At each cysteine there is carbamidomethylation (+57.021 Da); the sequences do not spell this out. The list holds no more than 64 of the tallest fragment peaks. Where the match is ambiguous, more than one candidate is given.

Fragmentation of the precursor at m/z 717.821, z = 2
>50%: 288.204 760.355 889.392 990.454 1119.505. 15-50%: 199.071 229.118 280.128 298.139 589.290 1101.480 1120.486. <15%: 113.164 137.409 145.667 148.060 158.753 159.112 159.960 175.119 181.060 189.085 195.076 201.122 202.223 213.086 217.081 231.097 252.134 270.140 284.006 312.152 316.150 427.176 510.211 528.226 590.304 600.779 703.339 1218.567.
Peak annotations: 175.119 is y_1 +R, 288.204 is y_2 +L, 589.290 is y_5 +GED, 703.339 is y_6 +N, 760.355 is y_7 +G, 889.392 is y_8 +E, 990.454 is y_9 +T, 1119.505 is y_10 +E, 1218.567 is y_11 +V, 217.081 is b_2 +ES, 316.150 is b_3 +V, 1101.480 is y_10-H2O, 600.779 is y_11-H2O++, 199.071 is b_2-H2O, 298.139 is b_3-H2O, 427.176 is b_4-H2O, 528.226 is b_5-H2O, 189.085 is a_2, 201.122 is internal VE-CO, 213.086 is internal ET-H2O, 229.118 is internal VE, 231.097 is internal ET
Top hit: ESVETEGNGEDLR [almost certain, 99%]
Chemical formula: C56H91N17O27
Calculated monoisotopic mass: 1433.6270 Da
Explained intensity: 84%
Cleavages seen: 9 of 12
From protein: RWD domain-containing protein 2A (RWDD2A, Q9UIY3)
Protein positions: 225-237
Observed mass: 1433.627 Da

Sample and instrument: The sample was obtained from Homo sapiens. Spectra were acquired by HCD fragmentation.